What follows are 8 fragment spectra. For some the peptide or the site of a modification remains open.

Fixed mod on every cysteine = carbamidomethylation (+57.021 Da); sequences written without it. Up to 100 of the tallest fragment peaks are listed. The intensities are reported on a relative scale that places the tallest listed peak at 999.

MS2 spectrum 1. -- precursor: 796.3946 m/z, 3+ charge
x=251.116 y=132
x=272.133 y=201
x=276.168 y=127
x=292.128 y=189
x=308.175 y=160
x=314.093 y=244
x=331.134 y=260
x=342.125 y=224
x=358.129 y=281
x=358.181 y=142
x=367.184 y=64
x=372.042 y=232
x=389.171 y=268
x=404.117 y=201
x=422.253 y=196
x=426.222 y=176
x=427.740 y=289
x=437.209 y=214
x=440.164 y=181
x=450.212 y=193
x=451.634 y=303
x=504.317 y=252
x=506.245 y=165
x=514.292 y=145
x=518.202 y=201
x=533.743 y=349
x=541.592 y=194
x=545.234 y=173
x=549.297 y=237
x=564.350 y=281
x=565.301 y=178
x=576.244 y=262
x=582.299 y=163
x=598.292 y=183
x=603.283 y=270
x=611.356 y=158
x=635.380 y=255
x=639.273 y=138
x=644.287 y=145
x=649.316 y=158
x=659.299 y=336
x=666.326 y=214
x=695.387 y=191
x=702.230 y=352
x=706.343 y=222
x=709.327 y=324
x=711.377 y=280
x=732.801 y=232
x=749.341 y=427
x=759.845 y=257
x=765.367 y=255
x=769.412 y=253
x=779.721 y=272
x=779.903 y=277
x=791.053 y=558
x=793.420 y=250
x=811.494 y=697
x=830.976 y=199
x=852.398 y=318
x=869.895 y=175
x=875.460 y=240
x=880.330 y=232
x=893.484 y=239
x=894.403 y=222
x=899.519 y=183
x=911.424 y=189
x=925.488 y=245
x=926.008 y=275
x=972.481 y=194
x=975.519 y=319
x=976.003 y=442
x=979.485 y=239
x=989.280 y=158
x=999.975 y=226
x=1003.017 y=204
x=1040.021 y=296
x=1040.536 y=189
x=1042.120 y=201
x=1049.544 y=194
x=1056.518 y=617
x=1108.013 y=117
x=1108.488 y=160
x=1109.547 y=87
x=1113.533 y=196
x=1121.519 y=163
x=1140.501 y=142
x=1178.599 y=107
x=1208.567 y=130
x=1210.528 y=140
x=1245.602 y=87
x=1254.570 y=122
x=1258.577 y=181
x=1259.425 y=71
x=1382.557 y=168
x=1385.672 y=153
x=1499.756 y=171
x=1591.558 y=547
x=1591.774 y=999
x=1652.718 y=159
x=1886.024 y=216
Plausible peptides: unidentified
Neutral mass: 2386.162 Da

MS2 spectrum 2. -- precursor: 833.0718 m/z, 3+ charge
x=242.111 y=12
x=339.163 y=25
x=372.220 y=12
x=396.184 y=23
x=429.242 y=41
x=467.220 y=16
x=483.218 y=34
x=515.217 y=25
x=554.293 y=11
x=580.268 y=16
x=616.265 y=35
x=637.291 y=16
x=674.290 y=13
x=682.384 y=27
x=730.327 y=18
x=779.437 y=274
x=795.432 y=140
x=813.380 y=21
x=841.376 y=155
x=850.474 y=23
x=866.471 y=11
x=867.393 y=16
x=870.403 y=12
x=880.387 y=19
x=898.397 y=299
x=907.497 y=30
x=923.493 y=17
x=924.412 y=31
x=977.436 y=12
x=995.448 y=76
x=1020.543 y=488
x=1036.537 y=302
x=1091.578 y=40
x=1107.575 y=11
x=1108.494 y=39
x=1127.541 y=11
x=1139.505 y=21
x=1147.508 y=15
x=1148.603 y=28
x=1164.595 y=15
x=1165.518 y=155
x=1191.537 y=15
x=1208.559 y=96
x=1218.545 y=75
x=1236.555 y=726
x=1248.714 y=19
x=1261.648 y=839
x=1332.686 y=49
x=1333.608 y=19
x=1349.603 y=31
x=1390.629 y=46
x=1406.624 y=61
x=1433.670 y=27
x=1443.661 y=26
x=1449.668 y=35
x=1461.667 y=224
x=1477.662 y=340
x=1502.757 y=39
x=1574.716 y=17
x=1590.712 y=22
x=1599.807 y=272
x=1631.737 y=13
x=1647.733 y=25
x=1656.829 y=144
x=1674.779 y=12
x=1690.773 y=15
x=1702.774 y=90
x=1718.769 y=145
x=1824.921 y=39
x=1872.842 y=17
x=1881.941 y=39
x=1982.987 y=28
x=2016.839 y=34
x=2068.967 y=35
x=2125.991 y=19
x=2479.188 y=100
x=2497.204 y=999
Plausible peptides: no confident match
Neutral mass: 2496.194 Da

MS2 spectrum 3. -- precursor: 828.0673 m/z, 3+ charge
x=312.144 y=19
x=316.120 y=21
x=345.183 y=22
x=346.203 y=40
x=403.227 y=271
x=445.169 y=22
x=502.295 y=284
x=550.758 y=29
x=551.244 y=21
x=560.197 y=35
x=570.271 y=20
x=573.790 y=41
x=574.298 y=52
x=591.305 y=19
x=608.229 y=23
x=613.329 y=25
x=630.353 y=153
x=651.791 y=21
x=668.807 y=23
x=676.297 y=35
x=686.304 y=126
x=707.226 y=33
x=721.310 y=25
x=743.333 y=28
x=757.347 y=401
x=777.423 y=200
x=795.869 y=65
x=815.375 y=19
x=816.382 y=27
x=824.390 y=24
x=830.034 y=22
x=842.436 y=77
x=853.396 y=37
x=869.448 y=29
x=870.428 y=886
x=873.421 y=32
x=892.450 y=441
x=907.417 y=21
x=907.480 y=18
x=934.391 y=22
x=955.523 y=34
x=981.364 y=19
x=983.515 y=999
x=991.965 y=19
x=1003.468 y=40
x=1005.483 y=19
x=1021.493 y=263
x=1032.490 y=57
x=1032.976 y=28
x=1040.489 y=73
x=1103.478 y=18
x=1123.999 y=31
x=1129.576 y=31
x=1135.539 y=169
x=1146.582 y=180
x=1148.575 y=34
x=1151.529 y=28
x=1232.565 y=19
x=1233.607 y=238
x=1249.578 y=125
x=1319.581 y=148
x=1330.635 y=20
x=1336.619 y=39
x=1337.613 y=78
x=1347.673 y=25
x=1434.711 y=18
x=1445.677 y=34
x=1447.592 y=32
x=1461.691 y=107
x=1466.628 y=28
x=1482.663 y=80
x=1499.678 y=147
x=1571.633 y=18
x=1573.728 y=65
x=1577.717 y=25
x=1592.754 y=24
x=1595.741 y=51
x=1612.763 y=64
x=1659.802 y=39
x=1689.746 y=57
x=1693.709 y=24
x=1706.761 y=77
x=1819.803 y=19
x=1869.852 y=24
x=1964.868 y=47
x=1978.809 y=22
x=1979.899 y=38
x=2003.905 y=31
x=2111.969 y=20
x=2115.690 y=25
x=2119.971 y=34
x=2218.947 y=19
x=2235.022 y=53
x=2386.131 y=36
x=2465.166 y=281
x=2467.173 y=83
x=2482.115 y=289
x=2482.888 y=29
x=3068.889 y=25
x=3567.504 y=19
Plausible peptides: no reliable match
Neutral mass: 2481.180 Da

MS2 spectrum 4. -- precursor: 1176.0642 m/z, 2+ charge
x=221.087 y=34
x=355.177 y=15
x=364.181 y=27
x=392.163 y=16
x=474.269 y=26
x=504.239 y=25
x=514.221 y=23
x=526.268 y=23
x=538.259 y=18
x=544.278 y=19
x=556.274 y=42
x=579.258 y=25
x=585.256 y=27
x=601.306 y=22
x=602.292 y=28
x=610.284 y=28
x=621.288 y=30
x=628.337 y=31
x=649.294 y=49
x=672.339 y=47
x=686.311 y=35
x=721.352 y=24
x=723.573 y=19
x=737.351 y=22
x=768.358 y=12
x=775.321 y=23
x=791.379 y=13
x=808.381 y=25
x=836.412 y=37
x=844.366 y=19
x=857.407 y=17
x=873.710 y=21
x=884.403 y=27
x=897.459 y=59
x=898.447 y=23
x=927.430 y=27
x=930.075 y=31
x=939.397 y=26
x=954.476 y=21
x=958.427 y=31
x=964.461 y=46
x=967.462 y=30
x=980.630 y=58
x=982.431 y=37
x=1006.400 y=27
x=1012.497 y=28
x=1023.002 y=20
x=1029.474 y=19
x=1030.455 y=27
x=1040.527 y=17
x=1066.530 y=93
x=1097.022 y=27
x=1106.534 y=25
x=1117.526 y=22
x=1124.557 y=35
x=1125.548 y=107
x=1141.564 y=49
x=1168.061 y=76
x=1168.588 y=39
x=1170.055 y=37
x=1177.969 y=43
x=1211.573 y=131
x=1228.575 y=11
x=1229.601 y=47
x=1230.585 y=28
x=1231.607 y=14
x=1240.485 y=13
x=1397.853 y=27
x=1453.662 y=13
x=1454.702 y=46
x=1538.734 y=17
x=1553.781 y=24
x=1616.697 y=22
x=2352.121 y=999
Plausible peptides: no reliable match
Neutral mass: 2350.114 Da

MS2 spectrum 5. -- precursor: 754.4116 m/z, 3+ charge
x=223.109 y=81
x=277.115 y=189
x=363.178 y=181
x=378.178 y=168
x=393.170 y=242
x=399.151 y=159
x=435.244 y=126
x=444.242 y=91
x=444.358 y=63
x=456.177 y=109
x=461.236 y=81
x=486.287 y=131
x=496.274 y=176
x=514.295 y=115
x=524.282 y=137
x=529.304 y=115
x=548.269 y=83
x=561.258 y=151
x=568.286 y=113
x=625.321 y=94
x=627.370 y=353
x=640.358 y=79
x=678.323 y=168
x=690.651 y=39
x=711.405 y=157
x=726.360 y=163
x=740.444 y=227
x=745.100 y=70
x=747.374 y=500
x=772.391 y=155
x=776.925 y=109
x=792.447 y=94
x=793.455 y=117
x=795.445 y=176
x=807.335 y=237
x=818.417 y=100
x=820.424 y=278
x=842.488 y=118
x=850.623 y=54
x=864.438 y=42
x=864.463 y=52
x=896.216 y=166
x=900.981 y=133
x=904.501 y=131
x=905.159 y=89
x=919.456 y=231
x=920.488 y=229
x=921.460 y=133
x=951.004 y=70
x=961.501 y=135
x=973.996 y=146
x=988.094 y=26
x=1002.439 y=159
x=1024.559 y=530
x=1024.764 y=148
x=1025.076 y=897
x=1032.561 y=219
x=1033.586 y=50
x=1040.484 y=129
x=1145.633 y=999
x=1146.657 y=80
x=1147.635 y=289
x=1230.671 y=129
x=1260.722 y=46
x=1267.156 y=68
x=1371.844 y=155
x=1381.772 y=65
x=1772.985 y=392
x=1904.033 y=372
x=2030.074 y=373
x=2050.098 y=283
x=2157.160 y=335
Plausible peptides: no confident match
Neutral mass: 2260.213 Da

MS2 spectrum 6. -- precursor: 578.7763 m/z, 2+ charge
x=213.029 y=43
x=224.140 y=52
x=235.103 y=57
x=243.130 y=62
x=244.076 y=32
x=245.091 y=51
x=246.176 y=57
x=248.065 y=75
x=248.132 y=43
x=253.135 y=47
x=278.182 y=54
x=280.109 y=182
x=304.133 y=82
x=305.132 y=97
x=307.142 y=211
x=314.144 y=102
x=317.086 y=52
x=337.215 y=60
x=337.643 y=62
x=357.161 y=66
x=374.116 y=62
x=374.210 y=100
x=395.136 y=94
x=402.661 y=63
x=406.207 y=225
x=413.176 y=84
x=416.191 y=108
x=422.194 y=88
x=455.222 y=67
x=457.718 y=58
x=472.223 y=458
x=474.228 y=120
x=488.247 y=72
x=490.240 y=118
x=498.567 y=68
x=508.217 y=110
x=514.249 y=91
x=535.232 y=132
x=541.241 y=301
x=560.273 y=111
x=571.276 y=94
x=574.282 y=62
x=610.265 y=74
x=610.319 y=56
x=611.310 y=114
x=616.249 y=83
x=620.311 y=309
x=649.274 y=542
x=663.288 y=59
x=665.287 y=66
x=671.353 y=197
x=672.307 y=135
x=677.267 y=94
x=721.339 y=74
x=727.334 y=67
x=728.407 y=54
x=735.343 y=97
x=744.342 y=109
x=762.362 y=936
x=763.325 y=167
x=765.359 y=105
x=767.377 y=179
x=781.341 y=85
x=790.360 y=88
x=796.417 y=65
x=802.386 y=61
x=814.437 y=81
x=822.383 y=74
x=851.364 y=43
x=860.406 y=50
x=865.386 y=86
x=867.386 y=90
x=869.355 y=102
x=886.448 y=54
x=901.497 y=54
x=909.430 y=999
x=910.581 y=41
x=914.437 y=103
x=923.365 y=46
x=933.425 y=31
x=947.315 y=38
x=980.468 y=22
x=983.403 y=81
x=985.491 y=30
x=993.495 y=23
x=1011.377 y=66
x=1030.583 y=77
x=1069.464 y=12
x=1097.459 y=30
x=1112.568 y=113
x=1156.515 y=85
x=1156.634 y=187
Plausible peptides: no reliable match
Neutral mass: 1155.538 Da

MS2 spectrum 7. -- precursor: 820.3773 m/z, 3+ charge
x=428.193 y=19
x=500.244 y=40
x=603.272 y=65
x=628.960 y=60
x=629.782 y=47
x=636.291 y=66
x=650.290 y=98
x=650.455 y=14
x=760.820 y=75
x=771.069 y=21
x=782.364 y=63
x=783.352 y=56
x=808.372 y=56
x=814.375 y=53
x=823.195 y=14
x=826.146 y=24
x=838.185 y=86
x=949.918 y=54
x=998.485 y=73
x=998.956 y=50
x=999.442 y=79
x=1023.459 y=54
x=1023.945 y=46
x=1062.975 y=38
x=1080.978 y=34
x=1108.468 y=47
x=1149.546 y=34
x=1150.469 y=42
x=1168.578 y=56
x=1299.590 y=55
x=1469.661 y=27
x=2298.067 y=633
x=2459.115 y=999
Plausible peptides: no reliable match
Neutral mass: 2458.110 Da

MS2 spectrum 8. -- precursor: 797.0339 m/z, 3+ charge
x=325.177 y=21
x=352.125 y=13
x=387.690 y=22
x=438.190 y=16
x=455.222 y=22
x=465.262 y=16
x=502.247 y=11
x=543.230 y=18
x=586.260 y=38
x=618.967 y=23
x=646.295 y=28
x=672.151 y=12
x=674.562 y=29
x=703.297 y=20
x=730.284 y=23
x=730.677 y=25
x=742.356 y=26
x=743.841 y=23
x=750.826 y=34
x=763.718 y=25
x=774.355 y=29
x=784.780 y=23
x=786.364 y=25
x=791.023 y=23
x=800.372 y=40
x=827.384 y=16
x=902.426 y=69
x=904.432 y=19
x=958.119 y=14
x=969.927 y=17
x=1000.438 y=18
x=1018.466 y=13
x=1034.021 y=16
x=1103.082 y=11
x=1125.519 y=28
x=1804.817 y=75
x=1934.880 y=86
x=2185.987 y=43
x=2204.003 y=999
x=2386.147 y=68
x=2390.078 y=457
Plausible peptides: no peptide assigned
Neutral mass: 2388.080 Da

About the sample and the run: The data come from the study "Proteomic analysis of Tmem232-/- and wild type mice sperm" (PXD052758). The sample was prepared from Mus musculus. Proteolysis: trypsin. The instrument was timsTOF Pro. Peaks come from MaxQuant's processed lists, in which most multiply charged fragments are given as 1+.